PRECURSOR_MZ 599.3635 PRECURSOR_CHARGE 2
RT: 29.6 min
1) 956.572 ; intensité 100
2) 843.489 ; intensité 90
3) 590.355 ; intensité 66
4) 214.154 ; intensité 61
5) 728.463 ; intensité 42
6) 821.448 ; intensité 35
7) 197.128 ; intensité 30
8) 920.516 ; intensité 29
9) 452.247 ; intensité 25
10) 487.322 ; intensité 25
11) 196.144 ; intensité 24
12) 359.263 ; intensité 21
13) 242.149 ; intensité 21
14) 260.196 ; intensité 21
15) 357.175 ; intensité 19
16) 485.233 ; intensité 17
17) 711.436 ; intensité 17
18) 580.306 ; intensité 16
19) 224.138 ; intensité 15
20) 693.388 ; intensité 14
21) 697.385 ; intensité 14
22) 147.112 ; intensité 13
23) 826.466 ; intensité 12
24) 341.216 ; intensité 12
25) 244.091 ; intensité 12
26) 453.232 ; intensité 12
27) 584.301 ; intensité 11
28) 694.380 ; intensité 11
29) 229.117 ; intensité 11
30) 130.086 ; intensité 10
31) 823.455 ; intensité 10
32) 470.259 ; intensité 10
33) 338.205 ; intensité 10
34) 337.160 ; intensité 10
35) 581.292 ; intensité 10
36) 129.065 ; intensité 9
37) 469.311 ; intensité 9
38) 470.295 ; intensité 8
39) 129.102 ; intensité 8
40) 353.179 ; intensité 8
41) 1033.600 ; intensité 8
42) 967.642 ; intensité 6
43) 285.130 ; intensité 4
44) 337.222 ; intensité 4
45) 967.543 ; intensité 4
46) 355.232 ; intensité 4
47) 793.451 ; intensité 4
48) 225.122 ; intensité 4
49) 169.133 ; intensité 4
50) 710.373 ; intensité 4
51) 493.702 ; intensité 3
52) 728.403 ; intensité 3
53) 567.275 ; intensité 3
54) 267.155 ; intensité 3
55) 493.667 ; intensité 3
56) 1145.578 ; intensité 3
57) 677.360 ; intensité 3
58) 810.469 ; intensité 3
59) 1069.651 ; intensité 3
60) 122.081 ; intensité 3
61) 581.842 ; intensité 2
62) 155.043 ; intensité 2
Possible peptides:
#1 QILDQIQVLK - almost certain
Mods: none; Formula: C54H96N14O16; Precursor mass error: -0.4 ppm; Backbone bonds with an ion: 8 of 9; Species: Spironucleus salmonicida; Order not fixed by the main ion series: Q5-I6
Marked peaks: 129.10: y1-H2O | 130.09: y1-NH3 | 147.11: y1 | 214.15: a2 | 224.14: b2-H2O | 225.12: b2-NH3 | 229.12: int(LD) | 242.15: b2 | 244.09: int(DQ) | 260.20: y2 | 337.22: b3-H2O | 338.21: b3-NH3 | 341.22: int(IQV) | 355.23: b3 | 357.18: int(LDQ) | 359.26: y3 | 452.25: b4-H2O | 453.23: b4-NH3 | 469.31: y4-H2O | 470.26: b4 | 470.30: y4-NH3 | 485.23: int(DQIQ) | 487.32: y4 | 580.31: b5-H2O | 581.29: b5-NH3 | 590.36: precursor-H2O++ | 693.39: b6-H2O | 694.38: b6-NH3 | 711.44: y6-NH3 | 728.46: y6 | 821.45: b7-H2O | 826.47: y7-NH3 | 843.49: y7 | 920.52: b8-H2O | 956.57: y8 | 1033.60: b9-H2O | 1069.65: y9

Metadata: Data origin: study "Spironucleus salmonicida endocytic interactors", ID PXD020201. This one is from Spironucleus salmonicida. Native anti-HA co-immunoprecipitation from wild-type and HA-CHC transgenic S. salmonicida trophozoites without cross-linking; SDS-PAGE, Instant blue staining, in-gel trypsin digestion; label-free LC-MS/MS on Orbitrap Fusion Lumos; Scaffold spectral-count filtering. Recorded for this sample: extract: native anti-HA co-immunoprecipitation eluate. Protease used: trypsin. What were the spectra measured on? Orbitrap Fusion Lumos.